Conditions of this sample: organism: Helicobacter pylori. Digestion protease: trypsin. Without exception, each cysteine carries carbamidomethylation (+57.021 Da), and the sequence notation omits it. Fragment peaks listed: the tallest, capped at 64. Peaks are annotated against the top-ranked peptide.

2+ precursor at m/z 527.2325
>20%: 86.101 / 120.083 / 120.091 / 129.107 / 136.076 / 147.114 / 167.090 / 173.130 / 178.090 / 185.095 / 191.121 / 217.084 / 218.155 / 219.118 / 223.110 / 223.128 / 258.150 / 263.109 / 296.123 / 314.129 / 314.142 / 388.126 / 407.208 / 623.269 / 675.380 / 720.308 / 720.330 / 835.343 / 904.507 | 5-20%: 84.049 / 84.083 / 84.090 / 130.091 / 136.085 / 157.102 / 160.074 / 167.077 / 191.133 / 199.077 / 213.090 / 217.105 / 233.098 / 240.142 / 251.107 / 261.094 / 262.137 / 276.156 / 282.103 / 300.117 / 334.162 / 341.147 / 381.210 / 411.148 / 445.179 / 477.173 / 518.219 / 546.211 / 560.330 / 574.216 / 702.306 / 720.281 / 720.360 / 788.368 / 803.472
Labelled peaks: 84.08 immonium K-NH3, 120.08 immonium F, 130.09 y1-NH3+, 147.11 y1+, 191.12 a2+, 219.12 b2+, 258.15 y2-H2O+, 276.16 y2+, 300.12 internal-DPS, 407.21 y3+, 445.18 internal-PSEM, 477.17 internal-SEME, 518.22 b5+, 574.22 internal-PSEME, 623.27 y5+, 702.31 y6-H2O+, 720.33 y6+, 835.34 y7+
Peptide call: AFDPSEMEK
How sure: 0.99
Molecular formula: C45H68N10O17S | Theoretical neutral mass: 1052.4485 Da | Share of listed intensity explained: 33% | Backbone bonds with an ion: 7 of 8 | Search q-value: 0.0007 | Measured neutral mass: 1052.450 Da